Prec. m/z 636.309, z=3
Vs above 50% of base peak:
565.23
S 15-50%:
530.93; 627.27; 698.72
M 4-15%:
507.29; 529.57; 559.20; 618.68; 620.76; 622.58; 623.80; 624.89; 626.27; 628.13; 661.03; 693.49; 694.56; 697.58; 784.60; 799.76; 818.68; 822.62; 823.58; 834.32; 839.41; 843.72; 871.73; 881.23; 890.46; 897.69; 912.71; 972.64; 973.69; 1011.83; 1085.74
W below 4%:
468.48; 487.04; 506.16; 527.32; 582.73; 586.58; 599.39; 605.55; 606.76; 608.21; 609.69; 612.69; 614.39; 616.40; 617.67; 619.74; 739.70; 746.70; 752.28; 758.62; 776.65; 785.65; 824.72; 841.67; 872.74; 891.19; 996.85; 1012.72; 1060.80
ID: VDLRDEDEIEADFGRK
Reliability: very likely, 90%
Could also be: none found
Mods: none
Calculated monoisotopic mass: 1905.9068 Da
Explained intensity: 34%
Bond coverage: 5 of 15
Species: Selaginella moellendorffii
Order not shown by the fragments: V1-D2, L3-E8, D12-K16
Fragment matches:
| m/z | ion |
|---|---|
| 565.23 | y14+++ |
| 972.64 | b8 |
| 822.62 | y7 |
| 693.49 | y6 |
| 622.58 | y5 |
| 973.69 | b8 isotope |
| 694.56 | y6 isotope |
| 1085.74 | b9 |
| 823.58 | y7 isotope |

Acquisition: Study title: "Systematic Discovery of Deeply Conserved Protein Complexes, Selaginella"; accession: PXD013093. Sampled organism(s): Selaginella moellendorffii. The sample: run type: fraction series; material: green tissue; extract: native protein extract, size exclusion chromatography; fraction: SEC fraction 20. The proteins had been digested by trypsin. The spectra were recorded on Orbitrap Fusion Lumos. Expect fragment mass errors of up to 0.5 m/z.